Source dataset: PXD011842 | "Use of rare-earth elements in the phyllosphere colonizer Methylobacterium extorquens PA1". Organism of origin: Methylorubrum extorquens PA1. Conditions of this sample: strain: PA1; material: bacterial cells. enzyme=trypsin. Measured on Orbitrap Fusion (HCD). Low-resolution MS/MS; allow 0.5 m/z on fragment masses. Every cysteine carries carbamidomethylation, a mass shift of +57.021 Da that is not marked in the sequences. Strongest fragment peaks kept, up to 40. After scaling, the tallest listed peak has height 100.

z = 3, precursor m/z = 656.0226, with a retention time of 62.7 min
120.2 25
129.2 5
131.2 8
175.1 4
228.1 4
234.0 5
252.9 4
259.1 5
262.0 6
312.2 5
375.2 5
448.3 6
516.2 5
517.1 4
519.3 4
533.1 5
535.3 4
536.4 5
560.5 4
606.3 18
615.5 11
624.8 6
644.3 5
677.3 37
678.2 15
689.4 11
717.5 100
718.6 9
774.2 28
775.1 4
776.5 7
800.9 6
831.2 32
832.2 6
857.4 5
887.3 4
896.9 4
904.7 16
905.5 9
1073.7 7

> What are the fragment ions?
120.2 is immonium F; 131.2 is a2+; 175.1 is y1+; 259.1 is y2-NH3+; 448.3 is y4+; 519.3 is y5+; 533.1 is b5+; 606.3 is y6+; 615.5 is y12++; 677.3 is y7+; 678.2 is y7+ 13C; 689.4 is y13++; 717.5 is y14++; 774.2 is y15++; 776.5 is y8+; 831.2 is y16++; 904.7 is y17++; 1073.7 is y11+

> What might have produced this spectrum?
{"SAFNLGFRPTVVASATATR": "almost certain, 99%"}